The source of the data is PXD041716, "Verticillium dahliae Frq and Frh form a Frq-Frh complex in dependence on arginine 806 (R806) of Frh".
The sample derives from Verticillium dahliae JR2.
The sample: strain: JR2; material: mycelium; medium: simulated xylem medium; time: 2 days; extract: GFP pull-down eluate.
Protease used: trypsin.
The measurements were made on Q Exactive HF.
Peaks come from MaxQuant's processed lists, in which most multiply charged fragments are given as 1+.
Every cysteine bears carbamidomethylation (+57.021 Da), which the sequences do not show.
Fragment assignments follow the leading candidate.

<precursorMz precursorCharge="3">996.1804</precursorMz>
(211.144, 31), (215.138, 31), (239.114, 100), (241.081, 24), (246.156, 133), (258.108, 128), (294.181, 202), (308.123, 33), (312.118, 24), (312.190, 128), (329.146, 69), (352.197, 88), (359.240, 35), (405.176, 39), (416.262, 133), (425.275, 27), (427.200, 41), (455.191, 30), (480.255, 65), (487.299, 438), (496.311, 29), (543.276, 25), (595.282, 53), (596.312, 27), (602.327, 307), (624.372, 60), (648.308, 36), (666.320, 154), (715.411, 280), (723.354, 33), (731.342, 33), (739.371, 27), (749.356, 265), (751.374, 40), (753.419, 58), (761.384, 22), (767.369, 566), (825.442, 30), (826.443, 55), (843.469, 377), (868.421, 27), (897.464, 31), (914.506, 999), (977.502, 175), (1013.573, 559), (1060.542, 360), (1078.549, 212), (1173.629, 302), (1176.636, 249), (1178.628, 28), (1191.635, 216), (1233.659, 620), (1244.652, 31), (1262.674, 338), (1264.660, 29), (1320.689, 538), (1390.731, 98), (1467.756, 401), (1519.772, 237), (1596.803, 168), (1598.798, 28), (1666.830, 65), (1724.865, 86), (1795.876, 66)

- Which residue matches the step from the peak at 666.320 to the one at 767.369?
  The spacing of 101.049 matches threonine (T), whose residue mass is 101.048.

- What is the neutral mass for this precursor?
  2985.519 Da = 3 × (m/z − 1.00728).

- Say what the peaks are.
  internal PL: 211.144
internal LT: 215.138
b2: 239.114
y2: 246.156
internal QE: 258.108
internal TPL-H2O: 294.181
internal SGY: 308.123
internal TPL: 312.190
internal AQE: 329.146
b3: 352.197
y3: 359.240
internal QEF: 405.176
y4: 416.262
internal PLTL: 425.275
internal FSGY: 455.191
b4: 480.255
y5: 487.299
internal PLTLA: 496.311
b5: 595.282
y6: 602.327
internal PLTLAQ: 624.372
b6-H2O: 648.308
b6: 666.320
y7: 715.411
a7: 739.371
b7-H2O: 749.356
b7: 767.369
y8-NH3: 826.443
y8: 843.469
y9: 914.506
b9: 977.502
y10: 1013.573
b10-H2O: 1060.542
b10: 1078.549
b11-H2O: 1173.629
y11: 1176.636
b11: 1191.635
y12: 1233.659
b12-H2O: 1244.652
b12: 1262.674
y13: 1320.689
b13: 1390.731
y14: 1467.756
b14: 1519.772
y15: 1596.803
b15: 1666.830
y16: 1724.865

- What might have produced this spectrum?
  THLQDATPLTLAQEFSGYVAQLDAGIAR
Reliability: 0.99

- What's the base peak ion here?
  The peak at m/z 914.506 is y9: the last 9 residues (AQLDAGIAR), charge 1+.

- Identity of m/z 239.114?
  m/z 239.114 is due to b2, that is, the first 2 residues (TH), charge 1+.